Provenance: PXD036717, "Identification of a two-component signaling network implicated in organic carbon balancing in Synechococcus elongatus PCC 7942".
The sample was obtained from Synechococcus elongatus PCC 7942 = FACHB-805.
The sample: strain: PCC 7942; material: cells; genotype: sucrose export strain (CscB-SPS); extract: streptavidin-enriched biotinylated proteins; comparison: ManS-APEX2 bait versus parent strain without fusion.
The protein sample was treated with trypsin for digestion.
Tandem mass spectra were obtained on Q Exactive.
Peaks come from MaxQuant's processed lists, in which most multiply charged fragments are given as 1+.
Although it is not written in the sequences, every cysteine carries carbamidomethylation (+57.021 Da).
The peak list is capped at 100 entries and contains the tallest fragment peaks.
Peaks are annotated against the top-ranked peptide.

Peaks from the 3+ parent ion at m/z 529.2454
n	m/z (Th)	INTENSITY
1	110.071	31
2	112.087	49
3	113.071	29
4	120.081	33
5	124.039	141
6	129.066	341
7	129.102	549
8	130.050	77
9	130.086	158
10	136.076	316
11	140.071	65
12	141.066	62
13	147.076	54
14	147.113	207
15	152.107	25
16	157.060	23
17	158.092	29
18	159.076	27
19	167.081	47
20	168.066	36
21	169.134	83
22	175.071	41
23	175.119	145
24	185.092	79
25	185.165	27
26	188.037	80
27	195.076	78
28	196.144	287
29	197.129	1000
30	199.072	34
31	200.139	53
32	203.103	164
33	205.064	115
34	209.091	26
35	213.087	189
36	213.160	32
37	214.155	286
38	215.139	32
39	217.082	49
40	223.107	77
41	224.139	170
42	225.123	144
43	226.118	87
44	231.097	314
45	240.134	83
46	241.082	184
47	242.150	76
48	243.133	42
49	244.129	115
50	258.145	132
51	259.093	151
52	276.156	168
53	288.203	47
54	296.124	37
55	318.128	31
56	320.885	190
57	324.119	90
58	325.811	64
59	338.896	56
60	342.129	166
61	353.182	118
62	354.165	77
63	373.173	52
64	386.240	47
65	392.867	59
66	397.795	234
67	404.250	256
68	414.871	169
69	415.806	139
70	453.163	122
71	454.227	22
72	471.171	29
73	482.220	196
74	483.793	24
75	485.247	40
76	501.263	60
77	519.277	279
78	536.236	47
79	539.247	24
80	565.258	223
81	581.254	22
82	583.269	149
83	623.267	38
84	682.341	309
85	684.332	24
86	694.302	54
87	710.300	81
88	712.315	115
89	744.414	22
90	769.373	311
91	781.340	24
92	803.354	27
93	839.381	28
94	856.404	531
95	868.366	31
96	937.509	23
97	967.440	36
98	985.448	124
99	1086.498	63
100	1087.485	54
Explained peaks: 129.10 [y1-H2O], 856.40 [y7], 136.08 [imm Y], 769.37 [y6], 682.34 [y5], 214.16 [a2], 519.28 [y4], 404.25 [y3], 147.11 [y1], 482.22 [b4-H2O], 224.14 [b2-H2O], 276.16 [y2], 130.09 [y1-NH3], 583.27 [b5-H2O], 225.12 [b2-NH3], 258.15 [y2-H2O], 985.45 [y8], 453.16 [int(SSYD)], 353.18 [b3-H2O], 712.32 [b6-H2O], 354.17 [b3-NH3], 242.15 [b2], 1086.50 [y9], 501.26 [y4-H2O], 373.17 [int(DKE)], 386.24 [y3-H2O], 536.24 [int(YDKE)], 967.44 [y8-H2O], 318.13 [int(TES)], 839.38 [y7-NH3]
Best candidate: QIEETESSYDKEK (confidence 0.99)
Modified residues: none | Theoretical neutral mass: 1584.7155 Da | Matched intensity: 44% | Bonds covered: 10 of 12 | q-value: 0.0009 | Neutral mass: 1584.714 Da | Stretches of unproven order: Q1-I2